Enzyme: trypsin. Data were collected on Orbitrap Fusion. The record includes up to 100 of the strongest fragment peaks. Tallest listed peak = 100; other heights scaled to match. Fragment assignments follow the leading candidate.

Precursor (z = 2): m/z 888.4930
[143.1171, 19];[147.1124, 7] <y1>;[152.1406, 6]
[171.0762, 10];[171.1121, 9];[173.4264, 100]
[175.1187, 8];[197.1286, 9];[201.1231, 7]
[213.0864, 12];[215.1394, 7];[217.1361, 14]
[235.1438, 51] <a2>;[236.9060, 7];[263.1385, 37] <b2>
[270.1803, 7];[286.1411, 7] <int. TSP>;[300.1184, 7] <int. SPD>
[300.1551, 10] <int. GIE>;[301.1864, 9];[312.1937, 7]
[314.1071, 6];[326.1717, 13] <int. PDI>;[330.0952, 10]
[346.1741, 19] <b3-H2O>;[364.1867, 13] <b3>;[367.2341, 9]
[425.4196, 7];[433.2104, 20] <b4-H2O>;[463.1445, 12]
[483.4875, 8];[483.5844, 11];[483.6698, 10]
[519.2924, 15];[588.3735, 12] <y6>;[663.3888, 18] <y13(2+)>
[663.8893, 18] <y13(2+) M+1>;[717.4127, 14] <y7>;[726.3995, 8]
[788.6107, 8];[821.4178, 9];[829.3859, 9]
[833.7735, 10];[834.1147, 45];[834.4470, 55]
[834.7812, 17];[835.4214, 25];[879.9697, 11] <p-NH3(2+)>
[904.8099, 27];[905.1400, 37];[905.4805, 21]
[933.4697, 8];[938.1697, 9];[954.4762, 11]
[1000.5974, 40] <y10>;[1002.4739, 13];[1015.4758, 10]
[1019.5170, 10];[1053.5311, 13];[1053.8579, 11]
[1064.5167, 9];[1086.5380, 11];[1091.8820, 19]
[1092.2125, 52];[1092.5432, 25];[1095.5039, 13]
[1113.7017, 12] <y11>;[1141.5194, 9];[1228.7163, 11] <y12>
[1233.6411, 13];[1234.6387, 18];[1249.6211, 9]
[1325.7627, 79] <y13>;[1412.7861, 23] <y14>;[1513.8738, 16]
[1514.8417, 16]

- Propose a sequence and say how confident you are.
  VYTSPDILGIELGSALK
Reliability: 0.99